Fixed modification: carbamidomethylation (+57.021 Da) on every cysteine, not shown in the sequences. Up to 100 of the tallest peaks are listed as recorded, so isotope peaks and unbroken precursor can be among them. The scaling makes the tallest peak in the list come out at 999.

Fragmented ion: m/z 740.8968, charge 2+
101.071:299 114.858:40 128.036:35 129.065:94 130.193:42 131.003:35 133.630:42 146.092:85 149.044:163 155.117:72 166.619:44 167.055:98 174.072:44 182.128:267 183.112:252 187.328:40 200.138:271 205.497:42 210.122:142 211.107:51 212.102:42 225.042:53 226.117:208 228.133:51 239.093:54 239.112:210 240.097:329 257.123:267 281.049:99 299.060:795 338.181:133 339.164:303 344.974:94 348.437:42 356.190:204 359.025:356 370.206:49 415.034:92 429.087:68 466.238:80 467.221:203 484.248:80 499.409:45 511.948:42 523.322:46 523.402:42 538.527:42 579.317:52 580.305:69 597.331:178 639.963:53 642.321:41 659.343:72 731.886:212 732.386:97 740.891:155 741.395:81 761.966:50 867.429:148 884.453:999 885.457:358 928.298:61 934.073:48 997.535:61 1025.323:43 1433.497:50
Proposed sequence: QVQQIPQQQQQK
Reliability: 90%
Modifications: none | Bonds covered: 5 of 11 | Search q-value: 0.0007 | Protein match: Bm6544 (Bm6544, A0A0I9N4S2) | Residues: 301-312
Ions assigned: 884.453 -> y7, 885.457 -> y7 isotope, 339.164 -> b3-NH3, 101.071 -> a1, 200.138 -> a2, 257.123 -> int. QQ, 731.886 -> precursor-H2O^2+, 226.117 -> int. PQ, 356.190 -> b3, 467.221 -> b4-NH3, 597.331 -> b5, 740.891 -> precursor^2+, 867.429 -> y7-NH3, 210.122 -> b2-H2O, 338.181 -> b3-H2O, 732.386 -> precursor-H2O^2+ isotope, 741.395 -> precursor^2+ isotope, 466.238 -> b4-H2O, 484.248 -> b4, 659.343 -> y5, 580.305 -> b5-NH3, 997.535 -> y8, 579.317 -> b5-H2O, 228.133 -> b2, 211.107 -> b2-NH3, 370.206 -> int. QQI, 642.321 -> y5-NH3

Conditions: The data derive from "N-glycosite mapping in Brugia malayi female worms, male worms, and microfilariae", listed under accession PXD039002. The sample was prepared from Brugia malayi. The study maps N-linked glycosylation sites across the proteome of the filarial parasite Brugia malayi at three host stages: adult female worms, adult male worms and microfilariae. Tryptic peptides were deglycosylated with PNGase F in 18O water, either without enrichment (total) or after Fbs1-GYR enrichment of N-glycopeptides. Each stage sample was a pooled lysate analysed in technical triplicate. Experimental condition: material: whole worms; time: adult female; treatment: PNGase F deglycosylation in 18O water; extract: total tryptic peptides (no enrichment). The digest was prepared with trypsin. Instrument and fragmentation method: Q Exactive, HCD.